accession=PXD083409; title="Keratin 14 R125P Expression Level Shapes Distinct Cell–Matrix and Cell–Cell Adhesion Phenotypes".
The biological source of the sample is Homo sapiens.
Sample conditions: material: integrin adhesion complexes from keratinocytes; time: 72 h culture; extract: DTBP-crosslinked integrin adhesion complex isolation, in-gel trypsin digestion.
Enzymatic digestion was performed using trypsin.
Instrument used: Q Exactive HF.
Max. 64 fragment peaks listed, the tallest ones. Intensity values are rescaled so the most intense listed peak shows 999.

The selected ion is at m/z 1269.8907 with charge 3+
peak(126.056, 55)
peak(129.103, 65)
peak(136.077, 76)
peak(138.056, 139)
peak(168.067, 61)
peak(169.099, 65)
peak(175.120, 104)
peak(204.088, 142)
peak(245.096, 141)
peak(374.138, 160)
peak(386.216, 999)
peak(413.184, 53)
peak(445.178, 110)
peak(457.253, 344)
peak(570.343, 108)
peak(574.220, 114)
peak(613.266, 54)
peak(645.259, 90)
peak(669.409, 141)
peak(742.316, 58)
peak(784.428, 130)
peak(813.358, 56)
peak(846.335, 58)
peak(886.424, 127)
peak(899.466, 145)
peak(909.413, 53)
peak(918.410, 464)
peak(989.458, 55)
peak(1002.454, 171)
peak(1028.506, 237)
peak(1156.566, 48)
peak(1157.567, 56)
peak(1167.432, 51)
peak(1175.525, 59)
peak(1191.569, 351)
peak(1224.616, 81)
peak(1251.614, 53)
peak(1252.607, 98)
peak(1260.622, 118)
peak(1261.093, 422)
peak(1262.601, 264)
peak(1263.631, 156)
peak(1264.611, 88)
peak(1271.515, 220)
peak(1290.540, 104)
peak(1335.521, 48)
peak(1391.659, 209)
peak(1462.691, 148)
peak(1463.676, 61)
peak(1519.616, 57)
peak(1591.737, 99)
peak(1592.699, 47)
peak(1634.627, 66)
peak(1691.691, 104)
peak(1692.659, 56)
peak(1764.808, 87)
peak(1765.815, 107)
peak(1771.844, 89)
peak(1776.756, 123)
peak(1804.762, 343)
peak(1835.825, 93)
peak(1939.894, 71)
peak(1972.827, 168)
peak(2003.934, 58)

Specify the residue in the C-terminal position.
Arginine (R)

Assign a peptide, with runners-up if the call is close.
LASYLSGC[Carbamidomethyl]HGEDGGDDGLPAPM[Oxidation]EAEAYEDDVLAPGGR (0.99)

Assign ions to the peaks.
175.120 -> y1; 386.216 -> y4; 457.253 -> y5; 570.343 -> y6; 669.409 -> y7; 784.428 -> y8; 899.466 -> y9; 1028.506 -> y10; 1191.569 -> y11; 1262.601 -> y12; 1391.659 -> y13; 1462.691 -> y14; 1591.737 -> y15; 1835.825 -> y17; 918.410 -> y17++; 2003.934 -> y19; 1002.454 -> y19++; 989.458 -> b9; 1175.525 -> b11; 1290.540 -> b12; 1519.616 -> b15; 1634.627 -> b16; 1691.691 -> b17; 846.335 -> b17++; 1804.762 -> b18; 1972.827 -> b20; 909.413 -> y17-H2O++; 1776.756 -> a18; 169.099 -> int PA; 245.096 -> int PM[Oxidation]; 374.138 -> int PM[Oxidation]E; 413.184 -> int PAPM[Oxidation]; 445.178 -> int APM[Oxidation]E; 574.220 -> int PM[Oxidation]EAE; 613.266 -> int PAPM[Oxidation]EA; 645.259 -> int PM[Oxidation]EAEA; 136.077 -> immonium Y

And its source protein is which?
Protein FAM83H (FAM83H, Q6ZRV2), residues 583 to 619.